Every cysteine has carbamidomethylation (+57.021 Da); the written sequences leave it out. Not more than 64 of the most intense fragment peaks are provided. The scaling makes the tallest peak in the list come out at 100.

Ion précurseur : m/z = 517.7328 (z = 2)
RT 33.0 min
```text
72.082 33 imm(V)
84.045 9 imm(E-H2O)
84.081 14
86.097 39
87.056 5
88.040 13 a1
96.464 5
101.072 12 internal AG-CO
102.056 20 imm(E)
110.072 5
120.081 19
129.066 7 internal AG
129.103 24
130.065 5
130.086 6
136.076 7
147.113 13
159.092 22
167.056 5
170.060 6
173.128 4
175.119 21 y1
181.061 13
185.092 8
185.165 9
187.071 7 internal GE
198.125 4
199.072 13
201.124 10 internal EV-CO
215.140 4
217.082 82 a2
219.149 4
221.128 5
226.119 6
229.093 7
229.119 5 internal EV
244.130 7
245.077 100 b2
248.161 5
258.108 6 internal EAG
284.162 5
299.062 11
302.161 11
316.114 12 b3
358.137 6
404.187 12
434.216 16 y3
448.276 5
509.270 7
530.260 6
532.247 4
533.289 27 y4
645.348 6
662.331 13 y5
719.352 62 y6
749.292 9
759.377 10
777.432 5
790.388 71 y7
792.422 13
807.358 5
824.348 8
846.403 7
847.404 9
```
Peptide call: DEAGEVCVR
Conf.: 0.99
Lower-ranked matches: none close
Formula: C40H67N13O17S; Error: +1.1 ppm; Matched intensity: 57%; Bonds covered: 6 of 8; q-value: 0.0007; Protein match: Long-chain-fatty-acid--CoA ligase (WBGene00095961, A0A2A6CB17); Location: 509-517; Taxon: Pristionchus pacificus; Precursor neutral mass: 1033.451 Da

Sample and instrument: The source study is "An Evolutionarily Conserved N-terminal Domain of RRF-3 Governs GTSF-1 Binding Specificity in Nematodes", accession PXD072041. The study covers Caenorhabditis briggsae and Pristionchus pacificus. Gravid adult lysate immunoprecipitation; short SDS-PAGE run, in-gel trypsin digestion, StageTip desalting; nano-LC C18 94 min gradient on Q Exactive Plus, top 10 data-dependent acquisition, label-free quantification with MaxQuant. Experimental condition: material: whole animals (gravid adults); genotype: wild type; treatment: IgG control (rabbit IgG); time: adult; extract: immunoprecipitation. Enzyme: trypsin. Precursors were fragmented using HCD; instrument: Q Exactive Plus.